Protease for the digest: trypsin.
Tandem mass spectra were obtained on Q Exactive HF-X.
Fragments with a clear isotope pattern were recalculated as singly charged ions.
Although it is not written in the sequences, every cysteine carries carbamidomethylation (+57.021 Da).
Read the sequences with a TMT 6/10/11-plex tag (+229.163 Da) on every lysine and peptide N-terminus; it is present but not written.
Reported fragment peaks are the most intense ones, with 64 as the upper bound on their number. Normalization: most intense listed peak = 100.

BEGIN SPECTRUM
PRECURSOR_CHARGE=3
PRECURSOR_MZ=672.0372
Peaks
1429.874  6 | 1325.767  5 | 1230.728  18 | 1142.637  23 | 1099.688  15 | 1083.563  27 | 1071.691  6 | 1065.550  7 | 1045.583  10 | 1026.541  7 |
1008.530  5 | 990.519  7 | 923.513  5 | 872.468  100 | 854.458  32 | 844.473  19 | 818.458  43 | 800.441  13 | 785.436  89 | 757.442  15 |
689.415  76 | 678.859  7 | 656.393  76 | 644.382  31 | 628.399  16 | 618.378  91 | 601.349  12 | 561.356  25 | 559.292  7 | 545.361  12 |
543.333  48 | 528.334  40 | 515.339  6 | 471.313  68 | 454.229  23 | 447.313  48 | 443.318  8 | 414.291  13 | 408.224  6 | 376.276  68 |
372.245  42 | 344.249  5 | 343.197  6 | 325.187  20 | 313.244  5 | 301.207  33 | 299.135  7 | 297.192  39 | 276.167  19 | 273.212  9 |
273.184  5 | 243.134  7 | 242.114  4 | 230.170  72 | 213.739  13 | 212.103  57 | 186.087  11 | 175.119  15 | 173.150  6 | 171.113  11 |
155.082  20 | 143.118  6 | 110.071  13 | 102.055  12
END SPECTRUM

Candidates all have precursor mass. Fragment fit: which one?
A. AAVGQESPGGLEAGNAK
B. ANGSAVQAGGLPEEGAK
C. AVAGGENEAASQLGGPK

Answer: A

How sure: very high, 99%
Fragment annotation: 872.47 = b7 | 618.38 = y4 | 785.44 = b6 | 689.42 = y5 | 656.39 = b5 | 230.17 = whole tag | 471.31 = b3 | 376.28 = y1 | 212.10 = int PGG | 447.31 = y2 | 818.46 = y6 | 372.25 = b2 | 528.33 = b4 | 301.21 = b1 | 854.46 = b7-H2O | 1083.56 = b10 | 561.36 = y3 | 1142.64 = y10 | 454.23 = int PGGLE | 155.08 = int PG | 325.19 = int PGGL | 844.47 = a7 | 628.40 = a5 | 757.44 = a6 | 800.44 = y6-H2O | 601.35 = y4-NH3 | 102.06 = imm. E | 171.11 = int AV | 186.09 = int GQ | 1045.58 = y9 | 273.21 = a1 | 443.32 = a3 | 299.14 = int SPGG | 1065.55 = b10-H2O | 243.13 = int LE | 1026.54 = b9 | 143.12 = int AV-CO | 1008.53 = b9-H2O | 344.25 = a2 | 242.11 = int SPG